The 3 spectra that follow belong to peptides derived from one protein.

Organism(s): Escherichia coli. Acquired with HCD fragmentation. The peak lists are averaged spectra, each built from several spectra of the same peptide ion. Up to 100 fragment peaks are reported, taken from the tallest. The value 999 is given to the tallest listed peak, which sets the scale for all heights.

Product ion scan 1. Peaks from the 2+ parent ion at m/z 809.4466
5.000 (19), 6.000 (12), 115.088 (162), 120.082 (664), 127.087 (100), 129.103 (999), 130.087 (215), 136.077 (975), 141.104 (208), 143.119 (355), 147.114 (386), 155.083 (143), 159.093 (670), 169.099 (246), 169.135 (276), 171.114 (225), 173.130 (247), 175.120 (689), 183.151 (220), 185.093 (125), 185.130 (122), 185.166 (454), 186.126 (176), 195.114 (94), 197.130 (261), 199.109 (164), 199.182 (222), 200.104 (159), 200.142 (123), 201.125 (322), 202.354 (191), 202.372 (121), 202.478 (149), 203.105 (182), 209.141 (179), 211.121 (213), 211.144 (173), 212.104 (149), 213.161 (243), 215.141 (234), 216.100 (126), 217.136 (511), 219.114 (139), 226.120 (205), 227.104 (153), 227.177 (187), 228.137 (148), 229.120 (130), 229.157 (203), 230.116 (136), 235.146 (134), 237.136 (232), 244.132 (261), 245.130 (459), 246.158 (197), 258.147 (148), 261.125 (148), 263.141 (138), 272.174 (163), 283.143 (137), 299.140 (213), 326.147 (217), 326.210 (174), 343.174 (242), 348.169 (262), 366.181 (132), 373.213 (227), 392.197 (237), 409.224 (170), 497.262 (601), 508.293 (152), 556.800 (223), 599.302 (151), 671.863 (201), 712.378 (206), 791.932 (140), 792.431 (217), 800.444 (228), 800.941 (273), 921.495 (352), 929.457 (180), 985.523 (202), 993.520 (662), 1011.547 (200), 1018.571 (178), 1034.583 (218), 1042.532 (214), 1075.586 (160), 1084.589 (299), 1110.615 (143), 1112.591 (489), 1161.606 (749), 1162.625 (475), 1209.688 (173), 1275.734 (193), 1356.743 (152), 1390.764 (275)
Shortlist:
1. ARDIQLWQVVFSR 0.99
Explained peaks:
120.082 F immonium
159.093 W immonium
175.120 y1
211.121 b2-NH3
245.130 y2-NH3
326.147 b3-NH3
343.174 b3
392.197 y3-NH3
409.224 y3
508.293 y4
800.444 p-H2O^2+
800.941 p-NH3^2+
921.495 y7
993.520 b8-H2O
1011.547 b8
1034.583 y8
1110.615 b9
1209.688 b10
1275.734 y10
1356.743 b11
1390.764 y11

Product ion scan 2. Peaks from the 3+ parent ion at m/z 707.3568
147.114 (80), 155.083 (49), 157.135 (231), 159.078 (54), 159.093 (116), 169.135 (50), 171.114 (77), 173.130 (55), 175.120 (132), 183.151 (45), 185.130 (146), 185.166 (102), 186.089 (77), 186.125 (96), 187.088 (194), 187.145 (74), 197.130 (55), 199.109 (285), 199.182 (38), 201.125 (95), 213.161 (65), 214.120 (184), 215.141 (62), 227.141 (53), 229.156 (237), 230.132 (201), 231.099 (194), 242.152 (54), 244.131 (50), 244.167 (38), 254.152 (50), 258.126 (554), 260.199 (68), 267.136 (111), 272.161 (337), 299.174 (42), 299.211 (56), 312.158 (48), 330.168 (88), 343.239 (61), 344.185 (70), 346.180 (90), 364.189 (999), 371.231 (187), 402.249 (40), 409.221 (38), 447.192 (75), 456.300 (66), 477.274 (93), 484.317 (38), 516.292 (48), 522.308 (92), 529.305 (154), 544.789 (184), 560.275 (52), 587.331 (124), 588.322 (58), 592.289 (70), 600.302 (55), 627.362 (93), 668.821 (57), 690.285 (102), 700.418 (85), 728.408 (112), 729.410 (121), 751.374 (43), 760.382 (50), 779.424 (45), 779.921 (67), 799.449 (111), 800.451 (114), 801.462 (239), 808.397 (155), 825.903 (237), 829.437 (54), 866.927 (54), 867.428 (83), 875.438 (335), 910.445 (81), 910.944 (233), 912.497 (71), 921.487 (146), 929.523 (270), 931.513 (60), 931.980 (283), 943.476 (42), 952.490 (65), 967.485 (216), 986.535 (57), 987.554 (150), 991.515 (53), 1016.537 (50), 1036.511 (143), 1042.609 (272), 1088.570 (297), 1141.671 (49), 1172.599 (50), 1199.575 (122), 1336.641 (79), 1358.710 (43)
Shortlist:
1. AWIVGKEHYDLGNDLFSR 0.99
Explained peaks:
159.093 W immonium
175.120 y1
230.132 a2
258.126 b2
409.221 y3
522.308 y4
600.302 b10^2+
668.821 y11^2+
751.374 y6
808.397 y7
825.903 y14^2+
866.927 y15-NH3^2+
867.428 y15-NH3^2+ isotope
875.438 y15^2+
931.980 y16^2+
1036.511 y9
1336.641 y11

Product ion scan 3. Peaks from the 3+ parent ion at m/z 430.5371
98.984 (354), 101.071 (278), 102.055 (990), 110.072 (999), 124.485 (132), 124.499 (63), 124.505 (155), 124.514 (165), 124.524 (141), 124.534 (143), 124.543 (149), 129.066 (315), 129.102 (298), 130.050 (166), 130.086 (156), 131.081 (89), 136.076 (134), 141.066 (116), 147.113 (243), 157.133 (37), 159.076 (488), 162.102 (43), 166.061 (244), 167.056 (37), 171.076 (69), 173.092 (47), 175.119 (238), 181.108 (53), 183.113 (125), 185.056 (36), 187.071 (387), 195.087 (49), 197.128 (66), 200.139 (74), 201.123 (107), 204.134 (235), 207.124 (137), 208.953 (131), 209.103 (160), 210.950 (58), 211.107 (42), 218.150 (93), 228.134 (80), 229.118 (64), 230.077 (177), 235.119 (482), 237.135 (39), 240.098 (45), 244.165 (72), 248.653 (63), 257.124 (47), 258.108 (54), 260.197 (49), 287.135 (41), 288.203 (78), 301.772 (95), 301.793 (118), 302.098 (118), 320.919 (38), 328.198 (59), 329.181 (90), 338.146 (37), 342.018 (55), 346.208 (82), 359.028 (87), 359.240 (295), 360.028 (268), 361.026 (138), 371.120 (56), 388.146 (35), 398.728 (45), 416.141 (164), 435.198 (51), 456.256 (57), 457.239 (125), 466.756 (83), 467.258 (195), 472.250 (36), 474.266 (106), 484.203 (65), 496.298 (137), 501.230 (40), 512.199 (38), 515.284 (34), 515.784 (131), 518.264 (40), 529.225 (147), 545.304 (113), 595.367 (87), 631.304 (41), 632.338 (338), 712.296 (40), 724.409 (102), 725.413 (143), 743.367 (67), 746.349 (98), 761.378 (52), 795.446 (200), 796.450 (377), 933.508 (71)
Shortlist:
1. DADNLESAQQAK 0.99
Explained peaks:
101.071 Q immonium
102.055 E immonium
129.102 y1-H2O
130.086 y1-NH3
147.113 y1
159.076 a2
187.071 b2
200.139 y2-H2O
201.123 y2-NH3
218.150 y2
287.135 SAQ internal
302.098 b3
328.198 y3-H2O
329.181 y3-NH3
346.208 y3
388.146 a4
416.141 b4
456.256 y4-H2O
457.239 y4-NH3
474.266 y4
501.230 a5
512.199 b5-NH3
529.225 b5
545.304 y5
632.338 y6
743.367 y7-H2O
761.378 y7

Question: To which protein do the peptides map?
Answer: Cyclopropane-fatty-acyl-phospholipid synthase (cfa, P0A9H7).

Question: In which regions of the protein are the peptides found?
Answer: AWIVGKEHYDLGNDLFSR (112-129), DADNLESAQQAK (144-155), ARDIQLWQVVFSR (360-372).

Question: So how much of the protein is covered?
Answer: covered=43; length=382 residues; coverage=11%